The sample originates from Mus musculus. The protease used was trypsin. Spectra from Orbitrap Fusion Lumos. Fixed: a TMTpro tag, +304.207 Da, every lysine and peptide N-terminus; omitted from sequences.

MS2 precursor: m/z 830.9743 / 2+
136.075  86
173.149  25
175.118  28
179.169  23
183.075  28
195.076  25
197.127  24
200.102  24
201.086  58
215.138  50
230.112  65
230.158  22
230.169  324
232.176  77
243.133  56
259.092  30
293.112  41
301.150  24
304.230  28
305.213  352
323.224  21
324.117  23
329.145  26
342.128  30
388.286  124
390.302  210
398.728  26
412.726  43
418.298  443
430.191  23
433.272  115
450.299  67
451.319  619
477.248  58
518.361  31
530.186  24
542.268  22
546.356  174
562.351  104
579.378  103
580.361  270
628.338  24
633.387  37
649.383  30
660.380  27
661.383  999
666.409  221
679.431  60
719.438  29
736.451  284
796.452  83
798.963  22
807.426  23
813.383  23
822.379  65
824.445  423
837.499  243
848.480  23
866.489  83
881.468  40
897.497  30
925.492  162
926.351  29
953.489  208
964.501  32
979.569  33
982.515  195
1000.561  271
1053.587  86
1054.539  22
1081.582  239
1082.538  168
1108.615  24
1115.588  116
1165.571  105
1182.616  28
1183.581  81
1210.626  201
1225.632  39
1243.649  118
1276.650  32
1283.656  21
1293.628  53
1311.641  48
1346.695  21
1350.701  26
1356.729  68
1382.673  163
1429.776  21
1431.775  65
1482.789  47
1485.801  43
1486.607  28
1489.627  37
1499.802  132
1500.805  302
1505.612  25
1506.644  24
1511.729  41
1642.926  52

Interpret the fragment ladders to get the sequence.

Given a precursor m/z of 830.9743 and a charge of 2+, the neutral mass equals 1659.934 Da.

y ladder, starting at 19.018 for water plus a proton, read from the C-terminus:
y1 451.319: +432.301 = K(+304.21)
y2 580.361: +129.042 = E
y3 679.431: +99.070 = V
y4 736.451: +57.020 = G
y5 837.499: +101.048 = T
y6 1000.561: +163.062 = Y
y7 1115.588: +115.027 = D
y8 1243.649: +128.061 = Q
End of the y ladder to MH+: 417.29 = L/I with the terminal +304.21

For the b series, read from the N-terminus and start from a proton (1.007):
b1 418.298: +417.291 = L/I with the terminal +304.21
b2 546.356: +128.058 = Q
b3 661.383: +115.027 = D
b4 824.445: +163.062 = Y
b5 925.492: +101.047 = T
b6 982.515: +57.023 = G
b7 1081.582: +99.067 = V
b8 1210.626: +129.044 = E
MH+ minus water minus the last b ion: 432.30 = K(+304.21)

The matching peptide is LQDYTGVEK; 1659.933 Da is its calculated mass. The masses do not tell L from I, so that choice is not read from the ladders.

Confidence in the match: secure, 99%
Annotated peaks:
136.075 immonium Y
305.213 intact tag
390.302 a1
418.298 b1
451.319 y1
518.361 a2
546.356 b2
562.351 y2-H2O
580.361 y2
633.387 a3
661.383 b3
679.431 y3
736.451 y4
796.452 a4
807.426 b4-NH3
824.445 b4
837.499 y5
897.497 a5
925.492 b5
964.501 b6-H2O
982.515 b6
1000.561 y6
1053.587 a7
1081.582 b7
1115.588 y7
1210.626 b8
1225.632 y8-H2O
1243.649 y8